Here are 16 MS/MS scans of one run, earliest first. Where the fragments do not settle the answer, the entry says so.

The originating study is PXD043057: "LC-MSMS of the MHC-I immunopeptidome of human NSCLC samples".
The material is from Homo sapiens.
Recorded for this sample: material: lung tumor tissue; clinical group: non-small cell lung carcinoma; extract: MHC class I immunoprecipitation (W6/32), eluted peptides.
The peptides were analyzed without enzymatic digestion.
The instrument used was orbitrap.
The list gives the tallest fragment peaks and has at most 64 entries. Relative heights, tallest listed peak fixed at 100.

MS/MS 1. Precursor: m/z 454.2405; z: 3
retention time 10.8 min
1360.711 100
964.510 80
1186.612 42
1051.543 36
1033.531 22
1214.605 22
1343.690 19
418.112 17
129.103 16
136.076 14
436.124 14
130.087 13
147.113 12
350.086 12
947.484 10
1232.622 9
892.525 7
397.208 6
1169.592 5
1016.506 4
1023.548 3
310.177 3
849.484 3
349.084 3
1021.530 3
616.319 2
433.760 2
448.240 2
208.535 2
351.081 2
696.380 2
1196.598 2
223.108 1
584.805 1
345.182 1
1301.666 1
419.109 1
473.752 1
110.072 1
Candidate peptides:
1) RVRVHSNDSYK, probability 90%
Monoisotopic mass: 1359.7007 Da | Explained intensity: 78%
Assigned peaks: [(110.072, "immonium H"), (129.103, "y1-H2O"), (130.087, "y1-NH3"), (136.076, "immonium Y"), (147.113, "y1"), (310.177, "y2"), (397.208, "y3"), (448.240, "p-H2O+++"), (473.752, "b8-H2O++"), (849.484, "b7"), (947.484, "b8-NH3"), (964.510, "b8"), (1023.548, "a9"), (1033.531, "b9-H2O"), (1051.543, "b9"), (1186.612, "a10"), (1196.598, "b10-H2O"), (1214.605, "b10"), (1360.711, "p")]

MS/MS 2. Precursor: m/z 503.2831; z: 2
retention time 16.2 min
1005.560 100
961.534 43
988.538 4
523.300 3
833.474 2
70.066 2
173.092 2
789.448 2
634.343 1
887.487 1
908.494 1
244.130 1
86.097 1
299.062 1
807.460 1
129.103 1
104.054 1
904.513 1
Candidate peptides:
1) TPRQPPRGP, probability 90%
Monoisotopic mass: 1004.5516 Da | Explained intensity: 66%
Assigned peaks: [(70.066, "immonium P"), (173.092, "y2"), (523.300, "y5"), (807.460, "y7"), (833.474, "b7"), (887.487, "y8-NH3"), (904.513, "y8"), (1005.560, "p")]

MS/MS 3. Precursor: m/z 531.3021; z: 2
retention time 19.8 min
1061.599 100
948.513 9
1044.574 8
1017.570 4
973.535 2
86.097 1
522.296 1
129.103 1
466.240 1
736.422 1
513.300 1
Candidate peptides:
1) APRTPGRHGL, probability 60%
Assigned peaks: [(86.097, "immonium L/I"), (522.296, "p-H2O++"), (736.422, "b7"), (973.535, "y9-NH3"), (1061.599, "p")]

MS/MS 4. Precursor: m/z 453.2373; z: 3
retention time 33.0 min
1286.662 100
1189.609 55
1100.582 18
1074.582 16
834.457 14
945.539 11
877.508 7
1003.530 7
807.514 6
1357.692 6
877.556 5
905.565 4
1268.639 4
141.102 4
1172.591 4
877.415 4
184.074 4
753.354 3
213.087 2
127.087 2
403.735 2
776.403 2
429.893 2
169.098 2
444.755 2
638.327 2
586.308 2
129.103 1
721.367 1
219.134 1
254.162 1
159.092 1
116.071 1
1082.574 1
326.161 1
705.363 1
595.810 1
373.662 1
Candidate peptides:
1) APDEKRSNVRW, probability 90%
Monoisotopic mass: 1356.6898 Da | Explained intensity: 67%
Assigned peaks: [(141.102, "a2"), (159.092, "immonium W"), (169.098, "b2"), (213.087, "internal PD"), (586.308, "y9-H2O++"), (945.539, "y7"), (1074.582, "y8"), (1172.591, "y9-NH3"), (1189.609, "y9"), (1286.662, "y10"), (1357.692, "p")]

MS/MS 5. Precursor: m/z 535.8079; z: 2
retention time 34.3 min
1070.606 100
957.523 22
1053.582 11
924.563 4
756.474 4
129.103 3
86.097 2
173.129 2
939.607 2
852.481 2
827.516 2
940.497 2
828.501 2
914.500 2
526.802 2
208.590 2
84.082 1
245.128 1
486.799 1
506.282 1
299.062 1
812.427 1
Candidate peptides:
1) RPNQSLRSI, probability 90%
Monoisotopic mass: 1069.5992 Da | Explained intensity: 63%
Assigned peaks: [(86.097, "immonium L/I"), (526.802, "p-H2O++"), (852.481, "b7"), (914.500, "y8"), (1070.606, "p")]

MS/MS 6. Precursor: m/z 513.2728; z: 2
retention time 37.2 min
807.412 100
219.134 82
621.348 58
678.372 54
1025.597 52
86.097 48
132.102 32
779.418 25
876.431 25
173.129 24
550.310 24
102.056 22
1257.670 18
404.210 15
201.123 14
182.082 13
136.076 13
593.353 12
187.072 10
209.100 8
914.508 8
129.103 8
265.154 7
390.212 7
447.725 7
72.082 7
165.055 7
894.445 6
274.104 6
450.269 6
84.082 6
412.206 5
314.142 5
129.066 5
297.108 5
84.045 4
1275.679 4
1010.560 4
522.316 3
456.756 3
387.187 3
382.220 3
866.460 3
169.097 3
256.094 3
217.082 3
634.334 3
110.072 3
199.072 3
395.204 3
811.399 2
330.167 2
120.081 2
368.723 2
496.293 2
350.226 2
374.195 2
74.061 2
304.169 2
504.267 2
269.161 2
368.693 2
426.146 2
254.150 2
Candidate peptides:
1) GPRAPAAGESL, probability 99%
Monoisotopic mass: 1024.5302 Da | Explained intensity: 70%
Assigned peaks: [(84.045, "immonium E-H2O"), (86.097, "immonium L/I"), (102.056, "immonium E"), (129.066, "internal AG"), (132.102, "y1"), (169.097, "internal AP"), (187.072, "internal GE"), (199.072, "internal ES-H2O"), (201.123, "y2-H2O"), (217.082, "internal ES"), (219.134, "y2"), (256.094, "internal GES-H2O"), (274.104, "internal GES"), (330.167, "y3-H2O"), (382.220, "b4"), (387.187, "y4-H2O"), (395.204, "b9-H2O++"), (404.210, "b9++"), (447.725, "b10++"), (504.267, "p-H2O++"), (522.316, "a6"), (550.310, "b6"), (593.353, "a7"), (621.348, "b7"), (678.372, "b8"), (779.418, "a9"), (807.412, "b9"), (876.431, "b10-H2O"), (894.445, "b10")]

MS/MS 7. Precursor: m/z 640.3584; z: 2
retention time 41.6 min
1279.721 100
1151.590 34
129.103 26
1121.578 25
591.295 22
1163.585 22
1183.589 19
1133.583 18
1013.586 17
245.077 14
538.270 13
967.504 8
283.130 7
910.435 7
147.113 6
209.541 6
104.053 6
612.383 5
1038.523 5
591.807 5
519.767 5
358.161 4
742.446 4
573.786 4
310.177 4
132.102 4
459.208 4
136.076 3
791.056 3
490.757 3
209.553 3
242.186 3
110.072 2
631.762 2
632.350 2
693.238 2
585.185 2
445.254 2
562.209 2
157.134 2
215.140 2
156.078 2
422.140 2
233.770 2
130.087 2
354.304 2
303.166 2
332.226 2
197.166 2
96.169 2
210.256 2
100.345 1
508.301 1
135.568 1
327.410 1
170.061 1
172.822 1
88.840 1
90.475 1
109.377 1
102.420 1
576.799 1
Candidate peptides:
1) KLKSDGIPMYK, probability 99%
Monoisotopic mass: 1278.7006 Da | Explained intensity: 18%
Assigned peaks: [(104.053, "immonium M"), (129.103, "y1-H2O"), (130.087, "y1-NH3"), (136.076, "immonium Y"), (147.113, "y1"), (242.186, "b2"), (310.177, "y2"), (519.767, "y9++"), (538.270, "y4"), (742.446, "b7"), (910.435, "y8"), (1038.523, "y9")]

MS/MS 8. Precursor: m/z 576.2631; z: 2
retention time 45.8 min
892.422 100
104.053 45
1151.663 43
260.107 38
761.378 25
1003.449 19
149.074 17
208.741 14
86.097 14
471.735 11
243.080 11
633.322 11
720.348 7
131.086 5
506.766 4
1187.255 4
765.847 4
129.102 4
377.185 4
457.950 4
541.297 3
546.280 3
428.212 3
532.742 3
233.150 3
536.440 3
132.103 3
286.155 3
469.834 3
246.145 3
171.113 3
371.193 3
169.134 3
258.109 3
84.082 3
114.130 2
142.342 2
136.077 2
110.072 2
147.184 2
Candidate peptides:
1) MQMQERDTL, probability 99%
Monoisotopic mass: 1150.5111 Da | Explained intensity: 62%
Assigned peaks: [(86.097, "immonium L/I"), (104.053, "immonium M"), (132.103, "y1"), (233.150, "y2"), (243.080, "b2-NH3"), (258.109, "internal QE"), (260.107, "b2"), (633.322, "y5"), (761.378, "y6"), (892.422, "y7"), (1003.449, "y8-NH3")]

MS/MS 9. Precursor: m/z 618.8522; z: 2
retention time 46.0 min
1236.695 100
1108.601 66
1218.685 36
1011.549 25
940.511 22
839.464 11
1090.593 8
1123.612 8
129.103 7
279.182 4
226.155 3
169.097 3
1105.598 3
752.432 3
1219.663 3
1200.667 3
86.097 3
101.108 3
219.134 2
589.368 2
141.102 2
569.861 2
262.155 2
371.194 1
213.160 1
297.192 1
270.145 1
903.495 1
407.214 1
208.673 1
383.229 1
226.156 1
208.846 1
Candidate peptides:
1) KPATSYVRTTI, probability 99%
Monoisotopic mass: 1235.6874 Da | Explained intensity: 79%
Assigned peaks: [(86.097, "immonium L/I"), (101.108, "a1"), (141.102, "internal PA-CO"), (169.097, "internal PA"), (226.155, "b2"), (270.145, "internal PAT"), (279.182, "b3-H2O"), (297.192, "b3"), (589.368, "y5"), (752.432, "y6"), (839.464, "y7"), (940.511, "y8"), (1011.549, "y9"), (1090.593, "y10-H2O"), (1105.598, "b10"), (1108.601, "y10"), (1236.695, "p")]

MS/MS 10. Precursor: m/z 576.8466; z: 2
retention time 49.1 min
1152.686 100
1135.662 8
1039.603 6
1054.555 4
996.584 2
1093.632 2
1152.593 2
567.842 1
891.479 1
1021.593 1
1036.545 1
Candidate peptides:
1) RPQSSRPVLL, probability 60%
Assigned peaks: [(567.842, "p-H2O++"), (891.479, "b8-NH3"), (996.584, "y9"), (1021.593, "b9"), (1152.686, "p")]

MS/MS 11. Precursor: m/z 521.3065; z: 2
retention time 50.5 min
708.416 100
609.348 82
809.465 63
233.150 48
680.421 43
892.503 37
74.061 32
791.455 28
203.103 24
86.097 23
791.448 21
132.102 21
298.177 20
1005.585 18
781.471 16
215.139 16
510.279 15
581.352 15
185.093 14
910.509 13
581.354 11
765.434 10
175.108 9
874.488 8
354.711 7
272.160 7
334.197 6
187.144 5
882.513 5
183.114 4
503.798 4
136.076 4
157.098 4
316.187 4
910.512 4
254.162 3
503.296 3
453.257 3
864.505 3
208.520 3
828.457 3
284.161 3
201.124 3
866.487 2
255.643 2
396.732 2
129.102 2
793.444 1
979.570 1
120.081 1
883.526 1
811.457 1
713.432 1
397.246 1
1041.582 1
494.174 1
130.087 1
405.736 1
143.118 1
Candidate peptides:
1) RPAQGVVTTL, probability 99%
Monoisotopic mass: 1040.5978 Da | Explained intensity: 82%
Assigned peaks: [(74.061, "immonium T"), (86.097, "immonium L/I"), (129.102, "internal GV-CO"), (132.102, "y1"), (157.098, "internal GV"), (175.108, "internal TT-CO"), (183.114, "internal VT-H2O"), (185.093, "internal TT-H2O"), (201.124, "internal VT"), (203.103, "internal TT"), (215.139, "y2-H2O"), (233.150, "y2"), (254.162, "b2"), (255.643, "b5++"), (316.187, "y3-H2O"), (334.197, "y3"), (354.711, "b7++"), (453.257, "b4"), (510.279, "b5"), (581.352, "a6"), (609.348, "b6"), (680.421, "a7"), (708.416, "b7"), (781.471, "a8"), (791.455, "b8-H2O"), (809.465, "b8"), (882.513, "a9"), (892.503, "b9-H2O"), (910.509, "b9")]

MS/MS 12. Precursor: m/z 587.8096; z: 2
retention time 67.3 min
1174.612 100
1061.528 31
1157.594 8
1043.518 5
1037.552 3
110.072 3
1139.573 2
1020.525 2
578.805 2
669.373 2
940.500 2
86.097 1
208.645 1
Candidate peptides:
1) HPRDFFSRL, probability 90%
Monoisotopic mass: 1173.6043 Da | Explained intensity: 74%
Assigned peaks: [(86.097, "immonium L/I"), (110.072, "immonium H"), (578.805, "p-H2O++"), (669.373, "y5"), (940.500, "y7"), (1020.525, "y8-NH3"), (1037.552, "y8"), (1043.518, "b8"), (1174.612, "p")]

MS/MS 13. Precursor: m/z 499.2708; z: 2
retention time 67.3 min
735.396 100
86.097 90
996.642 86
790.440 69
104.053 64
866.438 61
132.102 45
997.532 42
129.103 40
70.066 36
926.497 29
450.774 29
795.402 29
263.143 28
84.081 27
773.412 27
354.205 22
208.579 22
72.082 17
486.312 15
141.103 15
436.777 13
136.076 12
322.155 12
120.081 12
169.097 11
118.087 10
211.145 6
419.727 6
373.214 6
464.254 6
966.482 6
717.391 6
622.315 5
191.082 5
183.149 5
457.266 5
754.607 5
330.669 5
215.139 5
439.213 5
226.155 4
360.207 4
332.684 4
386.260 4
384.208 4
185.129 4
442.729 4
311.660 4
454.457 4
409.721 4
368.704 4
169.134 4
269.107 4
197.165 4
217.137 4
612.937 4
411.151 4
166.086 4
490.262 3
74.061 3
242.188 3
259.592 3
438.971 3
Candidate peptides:
1) APKHMGLML, probability 95%
Monoisotopic mass: 996.5249 Da | Explained intensity: 52%
Assigned peaks: [(70.066, "immonium P"), (84.081, "immonium K-NH3"), (86.097, "immonium L/I"), (104.053, "immonium M"), (132.102, "y1"), (141.103, "a2"), (169.097, "b2"), (226.155, "internal PK"), (263.143, "y2"), (269.107, "internal HM"), (311.660, "b6++"), (439.213, "internal HMGL"), (490.262, "p-H2O++"), (622.315, "b6"), (717.391, "b7-H2O"), (735.396, "b7"), (866.438, "b8"), (926.497, "y8"), (997.532, "p")]

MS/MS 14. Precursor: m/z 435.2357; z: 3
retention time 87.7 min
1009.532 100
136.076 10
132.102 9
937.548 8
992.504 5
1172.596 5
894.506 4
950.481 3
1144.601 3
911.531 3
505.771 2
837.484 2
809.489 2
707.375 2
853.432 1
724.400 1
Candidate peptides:
1) RPRWGALGDYL, probability 99%
Monoisotopic mass: 1302.6833 Da | Explained intensity: 89%
Assigned peaks: [(132.102, "y1"), (136.076, "immonium Y"), (707.375, "b6-NH3"), (724.400, "b6"), (809.489, "a7"), (837.484, "b7"), (894.506, "b8"), (992.504, "b9-NH3"), (1009.532, "b9"), (1144.601, "a10"), (1172.596, "b10")]

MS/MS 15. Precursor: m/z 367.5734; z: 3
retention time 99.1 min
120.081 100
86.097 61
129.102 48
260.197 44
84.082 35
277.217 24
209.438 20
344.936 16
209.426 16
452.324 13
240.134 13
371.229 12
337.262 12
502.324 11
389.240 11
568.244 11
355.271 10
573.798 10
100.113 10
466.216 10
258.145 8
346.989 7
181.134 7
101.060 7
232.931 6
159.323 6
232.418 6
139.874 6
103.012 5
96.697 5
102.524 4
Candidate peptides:
1) KLIPFLEKL, probability 99%
Monoisotopic mass: 1099.7005 Da | Explained intensity: 60%
Assigned peaks: [(84.082, "immonium K-NH3"), (86.097, "immonium L/I"), (120.081, "immonium F"), (240.134, "internal EK-H2O"), (258.145, "internal EK"), (260.197, "y2"), (337.262, "b3-H2O"), (355.271, "b3"), (371.229, "y3-H2O"), (389.240, "y3"), (452.324, "b4"), (502.324, "y4")]

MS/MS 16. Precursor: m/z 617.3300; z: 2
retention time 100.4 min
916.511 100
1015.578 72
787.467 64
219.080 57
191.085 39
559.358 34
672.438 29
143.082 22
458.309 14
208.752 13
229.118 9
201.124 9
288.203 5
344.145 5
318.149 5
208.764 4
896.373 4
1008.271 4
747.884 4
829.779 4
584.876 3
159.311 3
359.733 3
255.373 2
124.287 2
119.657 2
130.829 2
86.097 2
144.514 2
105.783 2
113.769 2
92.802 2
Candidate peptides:
1) SMVEDITGLRL, probability 99%
Monoisotopic mass: 1232.6435 Da | Explained intensity: 85%
Assigned peaks: [(86.097, "immonium L/I"), (191.085, "a2"), (201.124, "internal VE-CO"), (219.080, "b2"), (229.118, "internal VE"), (288.203, "y2"), (318.149, "b3"), (344.145, "internal VED"), (458.309, "y4"), (559.358, "y5"), (672.438, "y6"), (787.467, "y7"), (916.511, "y8"), (1015.578, "y9")]